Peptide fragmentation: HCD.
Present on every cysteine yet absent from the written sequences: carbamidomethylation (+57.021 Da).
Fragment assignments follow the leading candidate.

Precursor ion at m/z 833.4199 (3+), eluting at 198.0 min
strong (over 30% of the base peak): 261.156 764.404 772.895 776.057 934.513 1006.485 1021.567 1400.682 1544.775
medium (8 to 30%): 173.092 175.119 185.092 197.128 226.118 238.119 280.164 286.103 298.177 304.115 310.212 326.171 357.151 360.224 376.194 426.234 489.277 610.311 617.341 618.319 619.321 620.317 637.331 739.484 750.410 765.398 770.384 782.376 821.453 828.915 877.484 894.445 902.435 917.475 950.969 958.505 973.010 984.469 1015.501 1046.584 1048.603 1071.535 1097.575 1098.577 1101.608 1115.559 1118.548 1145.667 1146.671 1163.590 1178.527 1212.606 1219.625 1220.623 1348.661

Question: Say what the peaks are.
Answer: 261.156 y2, 360.224 y3, 637.331 y5, 750.410 y6, 821.453 y7, 958.505 y8, 1219.625 y10, 610.311 y10++, 1348.661 y11, 1544.775 y13, 772.895 y13++, 950.969 y16++, 1071.535 y18++, 1163.590 y20++, 776.057 y20+++, 173.092 b2, 1006.485 y17-NH3++, 280.164 internal-PSL-H2O, 298.177 internal-PSL, 326.171 internal-PVE, 357.151 internal-QNN, 426.234 internal-PSLQ, 1220.623 y10 M+1

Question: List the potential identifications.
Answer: TAPSLQNNQPVEFNHAINYVNK
Chance of being right: 99%